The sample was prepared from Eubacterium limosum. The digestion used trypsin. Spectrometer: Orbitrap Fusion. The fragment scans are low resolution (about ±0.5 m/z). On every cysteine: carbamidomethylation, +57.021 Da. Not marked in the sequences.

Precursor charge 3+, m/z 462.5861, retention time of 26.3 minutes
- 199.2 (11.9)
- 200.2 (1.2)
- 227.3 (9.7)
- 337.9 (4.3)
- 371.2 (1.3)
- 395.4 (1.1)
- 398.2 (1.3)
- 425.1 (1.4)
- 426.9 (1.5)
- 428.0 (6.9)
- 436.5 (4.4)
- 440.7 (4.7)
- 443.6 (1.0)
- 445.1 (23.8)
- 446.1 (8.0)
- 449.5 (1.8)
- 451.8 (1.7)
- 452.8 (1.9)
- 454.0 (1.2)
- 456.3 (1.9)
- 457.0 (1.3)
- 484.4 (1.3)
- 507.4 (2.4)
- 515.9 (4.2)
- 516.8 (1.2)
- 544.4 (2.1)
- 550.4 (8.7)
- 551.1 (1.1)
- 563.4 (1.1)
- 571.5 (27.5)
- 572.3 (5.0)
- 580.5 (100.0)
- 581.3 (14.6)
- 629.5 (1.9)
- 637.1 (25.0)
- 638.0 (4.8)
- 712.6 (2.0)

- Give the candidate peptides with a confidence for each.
    IIEQLDYINHK, probability 0.99

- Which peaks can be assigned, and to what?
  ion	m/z
y5 2+	337.9
y8 2+	515.9
y9 2+	580.5
y10 2+	637.1
b2	227.3
y9-H2O 2+	571.5
a2	199.2

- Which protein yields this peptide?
  Ribulokinase (araB_3, A0A6N3GKM8), residues 157 to 167; it is shared, with other genes numbering 1.

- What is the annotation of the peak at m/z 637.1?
  Peak at m/z 637.1, assigned y10 2+: the last 10 residues (IEQLDYINHK), charge 2+.